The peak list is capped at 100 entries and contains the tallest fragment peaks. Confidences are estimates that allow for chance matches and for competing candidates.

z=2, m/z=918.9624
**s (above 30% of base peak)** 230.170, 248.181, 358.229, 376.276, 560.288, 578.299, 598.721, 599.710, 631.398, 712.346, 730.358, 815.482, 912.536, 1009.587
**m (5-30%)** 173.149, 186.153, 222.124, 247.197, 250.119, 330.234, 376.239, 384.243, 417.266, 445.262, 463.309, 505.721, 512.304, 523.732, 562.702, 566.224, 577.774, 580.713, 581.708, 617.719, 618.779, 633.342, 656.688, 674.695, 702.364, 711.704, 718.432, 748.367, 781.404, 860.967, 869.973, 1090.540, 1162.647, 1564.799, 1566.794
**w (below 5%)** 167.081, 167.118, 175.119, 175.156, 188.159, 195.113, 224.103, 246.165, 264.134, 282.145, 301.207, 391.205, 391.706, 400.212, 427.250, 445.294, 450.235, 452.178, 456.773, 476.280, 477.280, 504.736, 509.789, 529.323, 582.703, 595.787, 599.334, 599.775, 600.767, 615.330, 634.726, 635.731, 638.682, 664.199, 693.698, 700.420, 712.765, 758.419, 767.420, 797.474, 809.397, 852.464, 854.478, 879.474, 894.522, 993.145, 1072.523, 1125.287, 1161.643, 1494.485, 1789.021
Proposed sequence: (tmt)-QSDTS(ph)PPPSPASK(tmt) - 70%; (tmt)-QSDT(ph)SPPPSPASK(tmt) - 30%
The site of the modification is ambiguous.
Precursor neutral mass: 1835.910 Da
Annotated peaks, taking the likeliest candidate: intact tag = 230.170, int. PPS-H2O = 264.134, int. PPS = 282.145, a1 = 330.234, b1 = 358.229, y1 = 376.276, a2 = 417.266, b2-H2O = 427.250, b2 = 445.262, y2-H2O = 445.294, int. PPSPA = 450.235, y7++ = 456.773, y2 = 463.309, b3 = 560.288, y4 = 631.398, y5-H2O = 700.420, y5 = 718.432, b5-H3PO4 = 730.358, y6-H2O = 797.474, y6 = 815.482, precursor-H3PO4++ = 869.973, y7-H2O = 894.522, y7 = 912.536, y8 = 1009.587

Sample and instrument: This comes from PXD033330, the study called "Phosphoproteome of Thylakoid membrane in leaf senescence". The sample analysed here came from Arabidopsis thaliana. Sample details: material: leaf thylakoid membrane; extract: phosphopeptides (Fe3+-NTA IMAC enrichment); fraction: 03. The protease here was trypsin. The instrument was Q Exactive.